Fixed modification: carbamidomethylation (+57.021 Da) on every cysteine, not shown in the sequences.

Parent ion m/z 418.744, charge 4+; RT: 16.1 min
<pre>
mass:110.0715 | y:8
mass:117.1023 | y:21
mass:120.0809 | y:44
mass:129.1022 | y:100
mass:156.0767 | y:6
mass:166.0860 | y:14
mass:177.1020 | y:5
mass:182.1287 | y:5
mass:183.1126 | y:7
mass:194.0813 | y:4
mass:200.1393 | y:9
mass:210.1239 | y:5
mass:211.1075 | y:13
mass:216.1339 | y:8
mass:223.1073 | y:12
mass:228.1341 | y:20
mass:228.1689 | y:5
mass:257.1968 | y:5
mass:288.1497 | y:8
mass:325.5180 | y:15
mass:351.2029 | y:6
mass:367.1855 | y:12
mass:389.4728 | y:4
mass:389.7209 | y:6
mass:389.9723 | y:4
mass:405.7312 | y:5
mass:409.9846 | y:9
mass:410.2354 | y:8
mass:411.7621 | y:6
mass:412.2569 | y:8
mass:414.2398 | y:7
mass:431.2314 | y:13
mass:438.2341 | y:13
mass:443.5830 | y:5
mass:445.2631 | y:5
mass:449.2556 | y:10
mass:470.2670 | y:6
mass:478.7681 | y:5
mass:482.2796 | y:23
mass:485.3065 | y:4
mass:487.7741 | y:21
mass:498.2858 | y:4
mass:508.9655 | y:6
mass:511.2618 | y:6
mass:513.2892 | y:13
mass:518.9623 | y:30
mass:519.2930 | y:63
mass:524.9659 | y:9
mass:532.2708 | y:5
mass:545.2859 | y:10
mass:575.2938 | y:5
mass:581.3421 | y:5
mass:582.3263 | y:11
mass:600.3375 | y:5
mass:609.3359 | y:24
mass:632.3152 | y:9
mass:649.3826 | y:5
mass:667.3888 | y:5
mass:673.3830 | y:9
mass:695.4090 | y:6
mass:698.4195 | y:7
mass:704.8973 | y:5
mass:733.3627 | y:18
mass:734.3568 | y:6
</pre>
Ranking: {"VQVKKDLKTGHSKGF": "very strong"}
Modified residues: none; Chemical formula: C75H126N22O21; Share of listed intensity explained: 49%; Bonds covered: 14 of 14; From protein: TAR DNA-binding protein 43 (TARDBP, Q13148); Location: 133-147; Protein's organism: Homo sapiens
Annotated peaks:
* 110.0715 = H immonium
* 120.0809 = F immonium
* 166.0860 = y1+
* 200.1393 = a2+
* 210.1239 = b2-H2O+
* 211.1075 = b2-NH3+
* 216.1339 = int. SK
* 223.1073 = y2+
* 228.1341 = b2+
* 228.1689 = int. VK
* 257.1968 = int. KK
* 288.1497 = y5++
* 325.5180 = y9+++
* 351.2029 = y3+
* 367.1855 = y7++
* 414.2398 = precursor-H2O++++
* 431.2314 = y8++
* 438.2341 = y4+
* 449.2556 = y12+++
* 478.7681 = y9-H2O++
* 482.2796 = y13+++
* 485.3065 = int. KKDL
* 487.7741 = y9++
* 524.9659 = y14+++
* 545.2859 = y10++
* 575.2938 = y5+
* 609.3359 = y11++
* 632.3152 = y6+
* 673.3830 = y12++
* 698.4195 = b6+
* 733.3627 = y7+

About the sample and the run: Taxon: Homo sapiens. The sample: material: prefrontal cortex, sarkosyl-insoluble filament extract; clinical group: FTLD-TDP type C; extract: sarkosyl-insoluble, chymotrypsin digest; fraction: 1. Digestion enzyme: chymotrypsin. The instrument was Q Exactive Plus, and the fragmentation method was HCD.